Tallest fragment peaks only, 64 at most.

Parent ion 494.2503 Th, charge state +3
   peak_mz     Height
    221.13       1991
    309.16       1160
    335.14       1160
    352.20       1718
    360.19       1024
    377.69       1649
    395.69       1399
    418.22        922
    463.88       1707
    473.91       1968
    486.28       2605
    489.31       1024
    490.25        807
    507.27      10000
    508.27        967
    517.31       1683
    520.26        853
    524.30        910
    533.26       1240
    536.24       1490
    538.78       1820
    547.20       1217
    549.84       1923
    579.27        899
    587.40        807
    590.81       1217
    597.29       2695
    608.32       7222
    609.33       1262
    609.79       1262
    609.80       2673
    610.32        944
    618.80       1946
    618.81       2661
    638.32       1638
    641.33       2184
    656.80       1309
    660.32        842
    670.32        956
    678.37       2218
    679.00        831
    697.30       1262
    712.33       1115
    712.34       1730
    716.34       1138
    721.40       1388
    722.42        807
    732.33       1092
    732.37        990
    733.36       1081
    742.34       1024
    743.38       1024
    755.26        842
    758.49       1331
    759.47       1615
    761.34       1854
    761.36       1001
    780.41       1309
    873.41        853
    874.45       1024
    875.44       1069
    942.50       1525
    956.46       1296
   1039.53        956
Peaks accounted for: y6-H2O^2 (352.20), y3 (360.19), y4-NH3 (490.25), y4 (507.27), b6-H2O (579.27), y5 (608.32), y11-H2O^2 (609.80), y11^2 (618.81), y6 (721.40), b7-H2O (742.34), b9-H2O (956.46)
Candidate: MIGHTGYLTFANR, probability 90%
Calculated mass: 1479.7293 Da | Precursor error: -0.1 ppm | Share of listed intensity explained: 30% | Bonds covered: 5 of 12 | Source protein: tRNA (adenine(58)-N(1))-methyltransferase catalytic subunit TRM61 C-terminal domain-containing protein (NEF87_004049, A0ABY6HYX8) | Position in protein: 252-264 | Protein's organism: Candidatus Lokiarchaeum | Neutral mass: 1479.729 Da | Residues the ladder does not order: M1-I2, G3-Y7, A11-R13

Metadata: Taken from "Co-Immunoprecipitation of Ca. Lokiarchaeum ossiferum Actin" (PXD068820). The material is from Candidatus Lokiarchaeum ossiferum. The proteins underwent trypsin digestion. Analysis was carried out on timsTOF HT.